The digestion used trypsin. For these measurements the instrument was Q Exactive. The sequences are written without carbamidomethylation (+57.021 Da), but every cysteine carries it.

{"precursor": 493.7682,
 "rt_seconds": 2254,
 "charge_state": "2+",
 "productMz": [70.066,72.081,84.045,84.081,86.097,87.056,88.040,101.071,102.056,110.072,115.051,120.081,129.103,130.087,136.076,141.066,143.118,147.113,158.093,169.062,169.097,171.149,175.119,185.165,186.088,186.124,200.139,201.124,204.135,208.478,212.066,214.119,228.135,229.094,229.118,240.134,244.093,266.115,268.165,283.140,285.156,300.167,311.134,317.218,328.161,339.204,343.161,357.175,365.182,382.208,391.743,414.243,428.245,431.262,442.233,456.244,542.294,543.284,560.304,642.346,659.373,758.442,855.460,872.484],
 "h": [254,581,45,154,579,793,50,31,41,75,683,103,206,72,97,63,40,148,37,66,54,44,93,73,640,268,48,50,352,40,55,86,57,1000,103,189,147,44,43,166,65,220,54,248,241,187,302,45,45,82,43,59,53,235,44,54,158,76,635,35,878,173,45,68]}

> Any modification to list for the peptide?
Yes, the peptide is modified: carbamylation on the N-terminus.

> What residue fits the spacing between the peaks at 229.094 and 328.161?
The difference is 99.067, which corresponds to valine (V), residue mass 99.068.

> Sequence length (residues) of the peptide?
Residue count: 9.

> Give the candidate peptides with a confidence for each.
(+43.01)-ANVVENLGK, probability 0.85; or other, probability 0.15

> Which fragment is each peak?
72.081 -> imm V, 84.045 -> imm E-H2O, 84.081 -> imm K-NH3, 86.097 -> imm L/I, 87.056 -> a1, 102.056 -> imm E, 115.051 -> b1, 129.103 -> y1-H2O, 130.087 -> y1-NH3, 147.113 -> y1, 186.124 -> y2-H2O, 200.139 -> int NL-CO, 201.124 -> int VE-CO, 204.135 -> y2, 212.066 -> b2-NH3, 214.119 -> int NV, 228.135 -> int NL, 229.094 -> b2, 229.118 -> int VE, 244.093 -> int EN, 285.156 -> int NLG, 300.167 -> a3, 311.134 -> b3-NH3, 317.218 -> y3, 328.161 -> b3, 343.161 -> int VEN, 357.175 -> int ENL, 431.262 -> y4, 442.233 -> int NVVE, 456.244 -> int VENL, 542.294 -> y5-H2O, 560.304 -> y5, 642.346 -> y6-NH3, 659.373 -> y6, 758.442 -> y7, 855.460 -> y8-NH3, 872.484 -> y8

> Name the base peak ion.
m/z 229.094 represents b2, namely the first 2 residues (AN), charge 1+.

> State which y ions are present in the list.
y1, y2, y3, y4, y5, y6, y7 and y8.

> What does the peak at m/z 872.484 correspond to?
The peak at m/z 872.484 is y8: the last 8 residues (NVVENLGK), charge 1+.